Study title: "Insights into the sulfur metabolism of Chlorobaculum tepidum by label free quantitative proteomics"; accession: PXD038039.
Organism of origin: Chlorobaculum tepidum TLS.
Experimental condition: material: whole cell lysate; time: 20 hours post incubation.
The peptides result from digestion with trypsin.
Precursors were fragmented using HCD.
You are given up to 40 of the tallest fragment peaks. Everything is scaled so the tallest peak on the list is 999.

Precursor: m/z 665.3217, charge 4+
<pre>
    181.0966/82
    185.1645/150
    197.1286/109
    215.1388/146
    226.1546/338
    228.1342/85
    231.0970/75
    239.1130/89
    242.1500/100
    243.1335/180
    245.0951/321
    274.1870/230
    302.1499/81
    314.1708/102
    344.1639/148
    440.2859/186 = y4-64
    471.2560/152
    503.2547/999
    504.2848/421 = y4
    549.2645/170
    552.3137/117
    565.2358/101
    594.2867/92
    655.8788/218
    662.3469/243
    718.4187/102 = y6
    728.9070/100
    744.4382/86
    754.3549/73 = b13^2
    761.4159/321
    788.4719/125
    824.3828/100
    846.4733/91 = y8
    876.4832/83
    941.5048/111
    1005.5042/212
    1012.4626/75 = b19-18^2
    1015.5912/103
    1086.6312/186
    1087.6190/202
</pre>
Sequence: KVTM[Oxidation]QNLFHDGGYSSMGATIPM[Oxidation]IK
Certainty: 50%
Lower-ranked matches: KVTMQNLFHDGGYSSM[Oxidation]GATIPM[Oxidation]IK (prob. 10%); another sequence or form (prob. 40%)
Same sequence; the site is what is uncertain.